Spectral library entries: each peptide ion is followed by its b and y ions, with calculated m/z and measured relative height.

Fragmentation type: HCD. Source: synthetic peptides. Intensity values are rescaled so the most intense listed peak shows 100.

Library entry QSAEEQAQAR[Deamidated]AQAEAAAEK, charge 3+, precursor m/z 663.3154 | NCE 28
147.113 -- 5 [y1], 216.098 -- 5 [b2]
276.155 -- 5 [y2], 287.135 -- 3 [b3]
347.193 -- 14 [y3], 409.206 -- 4 [y8++]
416.178 -- 4 [b4], 418.230 -- 9 [y4]
489.267 -- 19 [y5], 545.220 -- 6 [b5]
618.309 -- 30 [y6], 622.815 -- 4 [y12++]
673.279 -- 22 [b6], 689.346 -- 68 [y7]
744.316 -- 18 [b7], 817.405 -- 49 [y8]
872.374 -- 15 [b8], 888.442 -- 100 [y9]
943.412 -- 11 [b9], 1045.527 -- 5 [y10]
1116.564 -- 5 [y11]

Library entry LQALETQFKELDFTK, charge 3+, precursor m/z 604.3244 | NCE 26
147.113 -- 1 [y1], 242.150 -- 24 [b2]
248.160 -- 1 [y2], 313.187 -- 5 [b3]
395.229 -- 4 [y3], 628.830 -- 6 [y10++]
693.351 -- 8 [y11++], 749.893 -- 15 [y12++]
752.383 -- 2 [y6], 785.412 -- 100 [y13++]
849.441 -- 10 [y14++], 880.477 -- 1 [y7]
1027.546 -- 2 [y8]

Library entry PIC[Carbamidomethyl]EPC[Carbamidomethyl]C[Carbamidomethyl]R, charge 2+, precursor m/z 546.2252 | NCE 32
175.119 -- 11 [y1], 211.144 -- 24 [b2]
296.620 -- 2 [y4++], 335.150 -- 2 [y2]
371.175 -- 13 [b3], 441.157 -- 4 [y6++]
495.180 -- 2 [y3], 497.699 -- 2 [y7++]
500.217 -- 6 [b4], 592.233 -- 56 [y4]
721.276 -- 22 [y5], 881.306 -- 100 [y6]
994.390 -- 20 [y7]

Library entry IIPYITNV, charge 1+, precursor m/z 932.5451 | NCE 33
227.175 -- 45 [b2], 232.129 -- 52 [y2]
324.228 -- 27 [b3], 333.177 -- 42 [y3]
446.261 -- 21 [y4], 487.292 -- 52 [b4]
600.376 -- 6 [b5], 609.324 -- 3 [y5]
706.377 -- 100 [y6], 819.461 -- 6 [y7]

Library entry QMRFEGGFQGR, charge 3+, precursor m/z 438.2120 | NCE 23
175.119 -- 3 [y1], 180.603 -- 6 [y3++]
232.140 -- 47 [y2], 254.137 -- 32 [y4++]
282.648 -- 10 [y5++], 311.159 -- 10 [y6++]
346.663 -- 3 [b5++], 360.199 -- 100 [y3]
375.174 -- 2 [b6++], 507.267 -- 32 [y4]
527.265 -- 28 [y9++], 564.289 -- 26 [y5]
592.785 -- 31 [y10++], 621.310 -- 57 [y6]
692.318 -- 8 [b5], 749.340 -- 2 [b6]
750.353 -- 3 [y7], 806.361 -- 10 [b7]

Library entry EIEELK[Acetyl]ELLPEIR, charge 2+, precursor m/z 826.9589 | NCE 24
175.119 -- 5 [y1], 243.134 -- 3 [b2]
288.203 -- 5 [y2], 372.177 -- 5 [b3]
417.246 -- 1 [y3], 501.219 -- 8 [b4]
514.298 -- 100 [y4], 520.311 -- 2 [y8++]
576.853 -- 2 [y9++], 614.303 -- 5 [b5]
627.382 -- 29 [y5], 705.896 -- 3 [y11++]
740.466 -- 15 [y6], 784.409 -- 10 [b6]
869.509 -- 27 [y7], 913.451 -- 10 [b7]
1026.535 -- 21 [b8], 1039.615 -- 24 [y8]
1139.619 -- 18 [b9], 1152.699 -- 8 [y9]
1281.741 -- 6 [y10], 1410.784 -- 4 [y11]

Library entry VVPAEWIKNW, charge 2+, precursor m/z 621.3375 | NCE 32
199.144 -- 20 [b2], 205.097 -- 18 [y1]
319.140 -- 24 [y2], 447.235 -- 36 [y3]
522.269 -- 100 [y8++], 560.319 -- 18 [y4]
571.803 -- 1 [y9++], 746.398 -- 19 [y5]
795.440 -- 1 [b7], 875.441 -- 24 [y6]
946.478 -- 18 [y7], 1037.578 -- 2 [b9]
1043.531 -- 27 [y8]

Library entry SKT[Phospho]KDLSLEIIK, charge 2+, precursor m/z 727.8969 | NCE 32
147.113 -- 31 [y1], 216.134 -- 100 [b2]
260.197 -- 35 [y2], 373.281 -- 12 [y3]
397.148 -- 4 [b3], 502.324 -- 6 [y4]
525.243 -- 4 [b4], 541.760 -- 18 [b9++]
598.302 -- 14 [b10++], 615.408 -- 6 [y5]
702.440 -- 15 [y6], 815.524 -- 20 [y7]
930.551 -- 40 [y8], 953.470 -- 5 [b8]
1058.646 -- 39 [y9], 1082.513 -- 16 [b9]
1195.597 -- 10 [b10], 1308.681 -- 4 [b11]